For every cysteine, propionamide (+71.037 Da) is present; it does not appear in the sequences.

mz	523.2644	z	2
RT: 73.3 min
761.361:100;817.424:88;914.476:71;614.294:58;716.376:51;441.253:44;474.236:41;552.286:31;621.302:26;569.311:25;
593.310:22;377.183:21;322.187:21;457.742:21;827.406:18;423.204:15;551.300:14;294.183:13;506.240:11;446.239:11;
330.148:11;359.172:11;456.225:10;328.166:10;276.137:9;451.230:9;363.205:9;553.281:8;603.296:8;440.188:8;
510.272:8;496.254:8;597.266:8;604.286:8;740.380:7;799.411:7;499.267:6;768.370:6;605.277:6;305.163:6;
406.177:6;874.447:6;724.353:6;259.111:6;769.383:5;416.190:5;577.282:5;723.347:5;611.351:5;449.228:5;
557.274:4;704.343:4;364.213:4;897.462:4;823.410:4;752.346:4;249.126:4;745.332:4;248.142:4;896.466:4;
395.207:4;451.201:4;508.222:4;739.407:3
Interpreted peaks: y2 +FK = 294.183 | y3 +F = 441.253 | y4 +Q = 569.311 | y5 +F = 716.376 | y6 +T = 817.424 | y7 +P = 914.476 | y7^2 = 457.742 | b3 +MPT = 330.148 | b5 +FQ = 605.277 | b6 +F = 752.346 | y4-H2O = 551.300 | y4-NH3 = 552.286 | y6-H2O = 799.411 | y7-H2O = 896.466 | y7-NH3 = 897.462 | y7-NH3^2 = 449.228 | a5 = 577.282 | a6 = 724.353 | TFQ-H2O internal = 359.172 | TFQ internal = 377.183 | FQF internal = 423.204 | PTFQ internal = 474.236 | PTFQF internal = 621.302 | PTFQFF internal = 768.370
Top hit: MPTFQFFK (confidence 99%)
Calculated mass: 1044.5103 Da | Bonds covered: 6 of 7 | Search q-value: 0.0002 | Taxon: Homo sapiens | Measured neutral mass: 1044.514 Da | Termini: one end was not made by the enzyme

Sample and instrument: Taxonomy: Homo sapiens. Conditions of this sample: material: cerebral cortex; clinical group: Alzheimer disease; extract: sarkosyl-insoluble fraction. Proteolysis: trypsin. Data acquired on timsTOF Pro.